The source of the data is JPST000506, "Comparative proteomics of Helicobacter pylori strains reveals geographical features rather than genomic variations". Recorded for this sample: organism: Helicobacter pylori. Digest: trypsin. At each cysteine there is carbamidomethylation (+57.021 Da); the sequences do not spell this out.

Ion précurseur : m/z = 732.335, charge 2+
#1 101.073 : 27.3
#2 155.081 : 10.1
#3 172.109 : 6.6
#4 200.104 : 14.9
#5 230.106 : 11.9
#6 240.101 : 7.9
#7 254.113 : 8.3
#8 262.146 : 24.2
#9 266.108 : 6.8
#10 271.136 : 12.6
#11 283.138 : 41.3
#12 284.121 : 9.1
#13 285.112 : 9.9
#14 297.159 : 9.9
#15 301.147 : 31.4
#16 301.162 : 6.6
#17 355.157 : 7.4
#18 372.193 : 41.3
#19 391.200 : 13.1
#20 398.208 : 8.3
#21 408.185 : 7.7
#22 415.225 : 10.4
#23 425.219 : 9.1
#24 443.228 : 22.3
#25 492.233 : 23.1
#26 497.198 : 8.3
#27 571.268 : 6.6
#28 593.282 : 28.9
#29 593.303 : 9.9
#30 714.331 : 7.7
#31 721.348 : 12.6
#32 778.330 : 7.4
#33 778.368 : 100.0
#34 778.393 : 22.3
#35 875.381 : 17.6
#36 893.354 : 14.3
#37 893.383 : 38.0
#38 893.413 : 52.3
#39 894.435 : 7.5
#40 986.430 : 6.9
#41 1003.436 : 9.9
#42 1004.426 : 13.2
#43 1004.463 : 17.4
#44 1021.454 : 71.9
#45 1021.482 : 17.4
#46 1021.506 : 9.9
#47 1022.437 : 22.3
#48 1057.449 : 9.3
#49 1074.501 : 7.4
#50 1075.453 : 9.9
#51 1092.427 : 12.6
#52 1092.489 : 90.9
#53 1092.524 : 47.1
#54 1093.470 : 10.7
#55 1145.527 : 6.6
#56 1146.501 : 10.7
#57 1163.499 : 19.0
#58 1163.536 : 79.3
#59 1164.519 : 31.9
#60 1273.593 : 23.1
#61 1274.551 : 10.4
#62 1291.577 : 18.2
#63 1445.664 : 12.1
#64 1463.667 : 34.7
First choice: ATQAAQDGQTTESR
Chance of being right: 99%
Elemental formula: C56H94N20O26
Calculated mass: 1462.6648 Da
Intensity explained: 64%
Bonds covered: 11 of 13
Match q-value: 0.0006
Protein: Flagellin A (flaA, P0A0S1)
Measured neutral mass: 1462.655 Da
Order taken from the database: A1-T2, S13-R14
Peaks accounted for: 262.146 (y2), 391.200 (y3), 492.233 (y4), 593.282 (y5), 721.348 (y6), 778.368 (y7), 893.383 (y8), 1021.454 (y9), 1092.489 (y10), 1163.536 (y11), 1291.577 (y12), 301.147 (b3), 372.193 (b4), 443.228 (b5), 875.381 (y8-H2O), 1003.436 (y9-H2O), 1004.426 (y9-NH3), 1074.501 (y10-H2O), 1075.453 (y10-NH3), 1145.527 (y11-H2O), 1146.501 (y11-NH3), 1273.593 (y12-H2O), 1274.551 (y12-NH3), 155.081 (b2-H2O), 283.138 (b3-H2O), 284.121 (b3-NH3), 355.157 (b4-NH3), 425.219 (b5-H2O), 1463.667 (p), 172.109 (int QA-CO), 200.104 (int QA)